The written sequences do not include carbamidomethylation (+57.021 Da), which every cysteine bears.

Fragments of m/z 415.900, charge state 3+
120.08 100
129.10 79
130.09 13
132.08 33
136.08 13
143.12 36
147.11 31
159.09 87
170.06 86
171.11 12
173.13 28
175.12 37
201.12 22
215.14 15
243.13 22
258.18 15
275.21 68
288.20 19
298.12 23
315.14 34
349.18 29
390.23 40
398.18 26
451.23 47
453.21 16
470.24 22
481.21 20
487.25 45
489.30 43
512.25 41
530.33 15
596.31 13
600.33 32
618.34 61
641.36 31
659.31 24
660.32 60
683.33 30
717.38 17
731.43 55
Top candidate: WQTVLEVDKK (prob. 99%)
Mods: none | Chemical formula: C57H92N14O17 | Monoisotopic mass: 1244.6765 Da | Intensity explained: 42% | Bonds covered: 7 of 9 | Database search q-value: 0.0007 | Observed mass: 1244.678 Da
Peak identities: 129.10 (y1-H2O); 130.09 (y1-NH3); 147.11 (y1); 159.09 (Imm-W); 258.18 (y2-NH3); 275.21 (y2); 298.12 (b2-NH3); 315.14 (b2); 390.23 (y3); 398.18 (b3-H2O); 489.30 (y4); 600.33 (y5-H2O); 618.34 (y5); 731.43 (y6)

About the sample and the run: The sample: organism: Cuerna striata; material: spermatostyles (pooled from several males); extract: SDS-PAGE gel slice, in-gel tryptic digest; fraction: gel slice 2. The proteins underwent trypsin digestion. Instrument for these spectra: Orbitrap Fusion Lumos.